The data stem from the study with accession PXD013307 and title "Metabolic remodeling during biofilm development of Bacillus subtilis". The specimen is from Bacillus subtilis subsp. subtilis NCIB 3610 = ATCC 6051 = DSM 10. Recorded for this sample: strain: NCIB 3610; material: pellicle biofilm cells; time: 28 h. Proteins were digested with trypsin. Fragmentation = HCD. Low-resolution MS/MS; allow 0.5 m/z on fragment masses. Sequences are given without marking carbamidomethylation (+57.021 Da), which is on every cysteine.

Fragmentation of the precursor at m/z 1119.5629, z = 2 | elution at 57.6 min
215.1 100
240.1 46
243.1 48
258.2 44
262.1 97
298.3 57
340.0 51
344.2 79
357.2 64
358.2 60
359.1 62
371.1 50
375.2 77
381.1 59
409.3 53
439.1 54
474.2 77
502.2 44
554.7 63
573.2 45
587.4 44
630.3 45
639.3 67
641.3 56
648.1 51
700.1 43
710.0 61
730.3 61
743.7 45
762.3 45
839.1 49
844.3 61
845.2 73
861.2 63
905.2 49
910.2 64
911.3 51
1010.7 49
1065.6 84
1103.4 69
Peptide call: SLAHDDAEAVAEAIDLELLDK (0.90)
Modifications: none | Formula: C96H156N24O37 | Calculated mass: 2237.1063 Da | Mass error: +2.2 ppm | Matched intensity: 23% | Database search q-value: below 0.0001 | Protein's organism: Bacillus subtilis | Measured neutral mass: 2237.111 Da | Order taken from the database: S1-H4, A7-E8, V10-I14, L16-L18, D20-K21
Explained peaks:
262.1,y2
375.2,y3
730.3,y6
845.2,y7
409.3,b4
639.3,b6
839.1,b8
910.2,b9